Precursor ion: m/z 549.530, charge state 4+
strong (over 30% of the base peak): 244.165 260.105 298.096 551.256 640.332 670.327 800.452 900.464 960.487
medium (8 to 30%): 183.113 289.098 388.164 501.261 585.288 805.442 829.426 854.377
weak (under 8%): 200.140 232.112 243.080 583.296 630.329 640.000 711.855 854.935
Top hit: VC[+57.0215]QVTGKGPVTGNNISHANNK
Confidence: probable, 90%
Mods: carbamidomethylation on C2 | Calculated monoisotopic mass: 2194.0913 Da | Share of listed intensity explained: 24% | Protein's organism: Pseudomonas putida | Neutral mass: 2194.091 Da | Order not shown by the fragments: V1-C2, T5-K7, G8-V10, T11-I15, H17-K21
Fragment matches: 670.327 [y6], 260.105 [b2], 388.164 [b3], 585.288 [y11 2+], 232.112 [a2], 711.855 [y14 2+], 583.296 [y5], 854.935 [y17 2+]

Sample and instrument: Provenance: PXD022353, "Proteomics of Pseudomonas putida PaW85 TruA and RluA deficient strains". Source species: Pseudomonas putida KT2440. enzyme=trypsin. Instrument of acquisition: LTQ Orbitrap XL.